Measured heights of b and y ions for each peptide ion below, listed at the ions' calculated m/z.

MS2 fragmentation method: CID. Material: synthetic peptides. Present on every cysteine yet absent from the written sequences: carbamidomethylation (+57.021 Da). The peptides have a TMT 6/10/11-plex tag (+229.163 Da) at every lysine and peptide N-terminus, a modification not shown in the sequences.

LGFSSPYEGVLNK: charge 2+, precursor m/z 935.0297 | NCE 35
343.2543 2% b1,
376.2757 40% y1,
400.2757 1% b2,
444.7712 3% y6²⁺,
490.3187 26% y2,
526.3029 1% y7²⁺,
547.3442 2% b3,
574.8293 2% y8²⁺,
603.4027 38% y3,
618.3453 3% y9²⁺,
634.3762 61% b4,
661.8613 2% y10²⁺,
702.4711 10% y4,
721.4082 77% b5,
735.3955 2% y11²⁺,
759.4926 67% y5,
763.9062 3% y12²⁺,
818.4610 3% b6,
888.5352 25% y6,
981.5243 10% b7,
1051.5985 8% y7,
1110.5669 39% b8,
1148.6512 100% y8,
1167.5884 12% b9,
1235.6833 44% y9,
1266.6567 22% b10,
1322.7153 1% y10,
1379.7408 13% b11,
1493.7838 9% b12

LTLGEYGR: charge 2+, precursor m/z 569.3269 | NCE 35
175.1190 6% y1,
232.1404 1% y2,
343.2543 19% b1,
395.2037 80% y3,
444.3019 15% b2,
524.2463 2% y4,
557.3860 12% b3,
581.2678 14% y5,
614.4075 13% b4,
694.3519 13% y6,
743.4501 100% b5,
795.3995 44% y7,
906.5134 18% b6,
963.5349 19% b7

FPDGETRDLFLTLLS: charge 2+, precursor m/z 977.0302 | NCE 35
377.2386 15% b1,
474.2914 1% b2,
516.7692 1% b7²⁺,
574.2827 11% b8²⁺,
589.3184 44% b3,
630.8247 2% b9²⁺,
646.3398 2% b4,
654.3639 1% y11²⁺,
704.3589 9% b10²⁺,
740.3881 1% y13²⁺,
760.9009 19% b11²⁺,
775.3824 18% b5,
806.5022 2% y7,
811.4248 44% b12²⁺,
867.9669 100% b13²⁺,
876.4301 4% b6,
924.5089 79% b14²⁺,
1032.5311 2% b7,
1077.6302 2% y9,
1147.5581 10% b8,
1178.6780 19% y10,
1260.6422 3% b9,
1307.7206 1% y11,
1364.7421 54% y12,
1407.7106 4% b10,
1479.7689 1% y13,
1520.7947 5% b11,
1576.8217 39% y14,
1621.8423 2% b12,
1734.9264 2% b13

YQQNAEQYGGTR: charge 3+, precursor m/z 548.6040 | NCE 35
175.1190 11% y1,
276.1666 9% y2,
333.1881 24% y3,
341.1694 7% y6²⁺,
390.2096 91% y4,
405.6907 11% y7²⁺,
441.2092 13% y8²⁺,
498.2307 39% y9²⁺,
521.2921 93% b2,
553.2729 41% y5,
562.2599 57% y10²⁺,
626.2892 4% y11²⁺,
649.3507 28% b3,
681.3315 72% y6,
763.3936 9% b4,
810.3741 100% y7,
834.4307 11% b5,
881.4112 54% y8,
963.4733 4% b6,
995.4541 28% y9,
1123.5127 2% y10